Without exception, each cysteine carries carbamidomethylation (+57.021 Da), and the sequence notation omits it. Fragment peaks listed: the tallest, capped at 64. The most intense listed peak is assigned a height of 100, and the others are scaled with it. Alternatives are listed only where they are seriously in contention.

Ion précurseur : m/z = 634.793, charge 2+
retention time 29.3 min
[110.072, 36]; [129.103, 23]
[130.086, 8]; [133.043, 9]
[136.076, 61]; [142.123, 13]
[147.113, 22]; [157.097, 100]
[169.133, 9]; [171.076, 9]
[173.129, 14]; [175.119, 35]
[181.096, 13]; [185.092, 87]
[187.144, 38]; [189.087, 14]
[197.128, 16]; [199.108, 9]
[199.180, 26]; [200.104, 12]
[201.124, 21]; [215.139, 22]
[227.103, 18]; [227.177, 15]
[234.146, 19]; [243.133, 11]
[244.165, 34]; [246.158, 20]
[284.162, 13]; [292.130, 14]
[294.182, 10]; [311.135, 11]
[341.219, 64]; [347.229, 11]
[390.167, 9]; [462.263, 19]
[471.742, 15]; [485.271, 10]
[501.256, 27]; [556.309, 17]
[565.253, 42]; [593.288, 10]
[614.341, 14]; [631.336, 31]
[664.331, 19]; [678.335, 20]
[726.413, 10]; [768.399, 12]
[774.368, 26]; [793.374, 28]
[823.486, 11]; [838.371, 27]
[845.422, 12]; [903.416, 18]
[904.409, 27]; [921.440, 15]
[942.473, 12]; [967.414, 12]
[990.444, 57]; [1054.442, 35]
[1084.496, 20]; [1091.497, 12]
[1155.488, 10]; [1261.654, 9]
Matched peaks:
C(cam) immonium: 133.043
y(1): 175.119
a(2): 187.144
b(2)-H2O: 197.128
b(2): 215.139
b(3)-H2O: 284.162
y(4)-CH4SO: 501.256
y(4): 565.253
y(5)-CH4SO: 614.341
y(5): 678.335
y(6)-CH4SO: 774.368
y(6): 838.371
y(7)-CH4SO: 903.416
y(7): 967.414
y(8)-CH4SO: 990.444
y(8): 1054.442
y(9)-CH4SO: 1091.497
y(9): 1155.488
Match: LTSECLGWM[+15.9949]R (secure, 98%)
Modifications: oxidation on M9
Backbone bonds with an ion: 7 of 9
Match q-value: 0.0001
Protein match: Desmoplakin (DSP, E1BKT9)
Protein positions: 197-206
Precursor neutral mass: 1267.571 Da

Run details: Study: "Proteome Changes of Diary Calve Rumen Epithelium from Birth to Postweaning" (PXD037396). This one is from Bos taurus. Conditions of this sample: strain: Holstein; material: rumen epithelium. The proteins were cleaved with trypsin. Data were collected with HCD fragmentation on Q Exactive HF.